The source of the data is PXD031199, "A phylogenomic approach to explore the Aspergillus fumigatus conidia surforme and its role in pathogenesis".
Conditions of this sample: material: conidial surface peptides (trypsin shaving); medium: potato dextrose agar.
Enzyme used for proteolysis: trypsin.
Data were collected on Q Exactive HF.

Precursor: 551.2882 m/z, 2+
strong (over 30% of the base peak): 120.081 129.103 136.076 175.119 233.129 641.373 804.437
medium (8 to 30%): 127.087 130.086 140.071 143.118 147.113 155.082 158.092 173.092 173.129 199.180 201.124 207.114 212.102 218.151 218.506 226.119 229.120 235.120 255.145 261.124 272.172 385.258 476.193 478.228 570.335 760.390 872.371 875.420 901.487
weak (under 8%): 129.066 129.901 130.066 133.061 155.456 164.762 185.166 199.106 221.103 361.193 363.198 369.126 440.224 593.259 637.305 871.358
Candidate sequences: {"AEPYAGQLPR": 0.99}
Formula: C49H76N14O15 | Theoretical neutral mass: 1100.5615 Da | Explained intensity: 38% | Precursor neutral mass: 1100.562 Da | Order taken from the database: A1-E2, G6-Q7
Fragment annotation: {"136.08": "Y immonium", "158.09": "y1-NH3", "173.09": "a2", "175.12": "y1", "255.15": "y2-NH3", "272.17": "y2", "385.26": "y3", "570.34": "y5", "641.37": "y6", "804.44": "y7", "901.49": "y8"}